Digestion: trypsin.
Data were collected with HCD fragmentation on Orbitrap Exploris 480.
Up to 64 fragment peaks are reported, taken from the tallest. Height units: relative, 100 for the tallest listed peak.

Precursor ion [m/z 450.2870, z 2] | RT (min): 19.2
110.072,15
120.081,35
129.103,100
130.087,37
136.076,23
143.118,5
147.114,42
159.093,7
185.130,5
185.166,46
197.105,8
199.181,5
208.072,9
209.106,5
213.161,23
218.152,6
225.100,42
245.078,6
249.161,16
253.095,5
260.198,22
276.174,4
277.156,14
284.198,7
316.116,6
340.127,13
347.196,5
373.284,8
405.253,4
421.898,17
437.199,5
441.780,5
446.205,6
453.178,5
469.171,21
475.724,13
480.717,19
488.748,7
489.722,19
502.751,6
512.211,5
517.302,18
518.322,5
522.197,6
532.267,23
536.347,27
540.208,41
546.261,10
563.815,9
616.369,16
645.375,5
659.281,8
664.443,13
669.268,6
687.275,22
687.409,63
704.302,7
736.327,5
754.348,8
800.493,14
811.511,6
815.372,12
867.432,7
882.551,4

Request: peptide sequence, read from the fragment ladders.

The precursor at m/z 450.2870, charge 2+, has a neutral mass of 898.559 Da.

The y series goes from the C-terminus, and its starting value is water plus a proton (19.018):
y1 147.114: +128.096 = K
y2 218.152: +71.038 = A
y3 347.196: +129.044 = E
y5 517.302: +170.106 = a gap, perhaps A + V, or G + L/I
y6 616.369: +99.067 = V
y7 687.409: +71.040 = A
y8 800.493: +113.084 = L/I
Going from the last y ion to the whole peptide (MH+): 99.07 = V

b ions in order from the N-terminus, measured from a proton (1.007):
b2 213.161: +212.154 = a gap, perhaps L/I + V
b3 284.198: +71.037 = A

The steps fix VLAV[170.106 Da]EAK, where a mass stands for residues that they leave open. Mass does not tell L from I, so L stands for either.

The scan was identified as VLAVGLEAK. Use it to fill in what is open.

The gap of 170.106 is GL, calculated 170.106.
Its calculated mass is 898.549 Da, and the precursor gives 898.559.

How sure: very strong
Peak annotations: 129.10 [y1-H2O], 687.41 [y7], 185.17 [a2], 147.11 [y1], 130.09 [y1-NH3], 213.16 [b2], 517.30 [y5], 616.37 [y6], 800.49 [y8], 284.20 [b3], 218.15 [y2], 347.20 [y3]
Apparently also in the isolation window: SHDEAFKYIIK, charge 3, m/z 450.91; its peaks: 225.10 [b2], 260.20 [y2], 340.13 [b3], 373.28 [y3], 469.17 [b4], 536.35 [y4], 540.21 [b5], 664.44 [y5], 687.28 [b6], 811.51 [y6], 815.37 [b7], 882.55 [y7]